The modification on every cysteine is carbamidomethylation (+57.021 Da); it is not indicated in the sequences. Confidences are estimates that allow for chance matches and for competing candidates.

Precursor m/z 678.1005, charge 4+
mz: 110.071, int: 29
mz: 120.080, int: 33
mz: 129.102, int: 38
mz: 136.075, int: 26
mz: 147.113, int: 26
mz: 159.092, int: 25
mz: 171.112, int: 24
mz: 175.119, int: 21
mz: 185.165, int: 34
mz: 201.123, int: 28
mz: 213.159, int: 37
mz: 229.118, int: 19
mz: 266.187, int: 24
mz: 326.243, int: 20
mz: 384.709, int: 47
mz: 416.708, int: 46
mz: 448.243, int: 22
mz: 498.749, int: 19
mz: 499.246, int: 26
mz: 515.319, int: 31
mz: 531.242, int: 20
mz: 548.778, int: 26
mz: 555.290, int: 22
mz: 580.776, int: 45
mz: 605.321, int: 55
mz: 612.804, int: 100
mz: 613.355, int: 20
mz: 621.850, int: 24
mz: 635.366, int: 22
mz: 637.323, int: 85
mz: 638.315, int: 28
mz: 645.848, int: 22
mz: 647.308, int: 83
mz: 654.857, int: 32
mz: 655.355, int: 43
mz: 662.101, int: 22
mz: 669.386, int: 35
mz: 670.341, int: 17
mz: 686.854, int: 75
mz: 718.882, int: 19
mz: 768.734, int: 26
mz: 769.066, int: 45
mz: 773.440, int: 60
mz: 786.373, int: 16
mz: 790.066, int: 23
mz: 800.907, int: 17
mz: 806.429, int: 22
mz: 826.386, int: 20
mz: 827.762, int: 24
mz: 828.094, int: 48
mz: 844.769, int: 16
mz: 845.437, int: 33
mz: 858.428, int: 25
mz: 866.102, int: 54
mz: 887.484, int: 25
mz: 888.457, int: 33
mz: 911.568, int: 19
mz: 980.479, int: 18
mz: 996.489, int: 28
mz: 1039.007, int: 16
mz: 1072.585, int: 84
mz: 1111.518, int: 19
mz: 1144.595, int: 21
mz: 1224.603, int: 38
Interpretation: IDLHRPYVDDIVLVNDAGEPM[Oxidation]RR
Match confidence: firm
Modified residues: oxidation on M21
Theoretical neutral mass: 2708.3704 Da
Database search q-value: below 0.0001
Species: Prevotella intermedia
Neutral mass: 2708.373 Da
Peak identities: [(110.071, "Imm-H"), (136.075, "Imm-Y"), (175.119, "y1"), (201.123, "a2"), (229.118, "b2"), (326.243, "IVL internal"), (384.709, "y7-CH4SO++"), (416.708, "y7++"), (448.243, "b7++"), (499.246, "y9-CH4SO++"), (531.242, "y9++"), (548.778, "y10-CH4SO++"), (555.290, "b9++"), (580.776, "y10++"), (605.321, "y11-CH4SO++"), (612.804, "b10++"), (635.366, "b5"), (637.323, "y11++"), (654.857, "y12-CH4SO++"), (655.355, "y12-CH4SO++ isotope"), (662.101, "parent-CH4SO++++"), (686.854, "y12++"), (718.882, "b12++"), (790.066, "y20+++"), (800.907, "y14++"), (827.762, "y21+++"), (828.094, "y21+++ isotope"), (858.428, "y15++"), (866.102, "y22+++"), (980.479, "y17-H2O++"), (1224.603, "b10")]

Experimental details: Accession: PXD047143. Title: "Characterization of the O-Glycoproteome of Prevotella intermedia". The sample comes from Prevotella intermedia ATCC 25611 = DSM 20706. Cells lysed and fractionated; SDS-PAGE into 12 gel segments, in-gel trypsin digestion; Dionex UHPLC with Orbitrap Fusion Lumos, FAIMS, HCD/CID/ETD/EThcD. Proteolysis was carried out with trypsin. Measured on Orbitrap Fusion Lumos.